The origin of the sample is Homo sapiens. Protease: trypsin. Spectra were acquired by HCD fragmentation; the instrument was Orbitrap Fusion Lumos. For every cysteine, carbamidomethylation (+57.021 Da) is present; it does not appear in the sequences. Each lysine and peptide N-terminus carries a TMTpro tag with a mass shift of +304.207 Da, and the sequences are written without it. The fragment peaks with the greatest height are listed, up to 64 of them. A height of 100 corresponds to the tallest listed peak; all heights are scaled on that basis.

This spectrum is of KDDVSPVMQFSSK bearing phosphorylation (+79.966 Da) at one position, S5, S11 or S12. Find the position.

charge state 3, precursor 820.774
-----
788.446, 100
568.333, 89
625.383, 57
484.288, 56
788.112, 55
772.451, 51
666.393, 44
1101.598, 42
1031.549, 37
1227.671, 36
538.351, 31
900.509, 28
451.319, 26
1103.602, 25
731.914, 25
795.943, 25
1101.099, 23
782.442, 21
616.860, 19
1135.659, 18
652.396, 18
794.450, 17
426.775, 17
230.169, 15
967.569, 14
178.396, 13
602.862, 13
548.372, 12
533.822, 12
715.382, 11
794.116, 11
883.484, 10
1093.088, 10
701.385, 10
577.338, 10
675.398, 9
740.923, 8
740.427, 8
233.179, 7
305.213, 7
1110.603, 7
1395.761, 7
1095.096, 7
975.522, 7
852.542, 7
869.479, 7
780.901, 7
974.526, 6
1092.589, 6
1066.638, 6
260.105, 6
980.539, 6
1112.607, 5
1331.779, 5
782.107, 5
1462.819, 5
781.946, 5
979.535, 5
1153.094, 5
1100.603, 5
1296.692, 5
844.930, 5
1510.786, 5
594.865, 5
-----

The site is S5: KDDVS[Phospho]PVMQFSSK. Fits S5, not S11: y3+ at 625.383, y4+ at 772.451 and y6+ at 1031.549. The evidence from y3+ at 625.383, y4+ at 772.451 and y6+ at 1031.549 fits S5 and not S12.

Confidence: very strong, 99%
Annotated peaks: {"260.105": "internal MQ", "305.213": "intact tag", "426.775": "b2++", "451.319": "y1+", "484.288": "b3++", "533.822": "b4++", "538.351": "y2+", "568.333": "b5-H3PO4++", "616.860": "b6-H3PO4++", "625.383": "y3+", "666.393": "b7-H3PO4++", "715.382": "b7++", "731.914": "b8-H3PO4++", "772.451": "y4+", "780.901": "b8++", "788.112": "parent-H3PO4+++", "788.446": "parent-H3PO4+++ M+1", "795.943": "b9-H3PO4++", "844.930": "b9++", "852.542": "b2+", "869.479": "b10-H3PO4++", "883.484": "y5-NH3+", "900.509": "y5+", "967.569": "b3+", "1031.549": "y6+", "1066.638": "b4+", "1112.607": "y7-H2O+", "1135.659": "b5-H3PO4+", "1227.671": "y8+", "1296.692": "y9-H3PO4+", "1331.779": "b7-H3PO4+", "1395.761": "y10-H3PO4+", "1462.819": "b8-H3PO4+", "1510.786": "y11-H3PO4+"}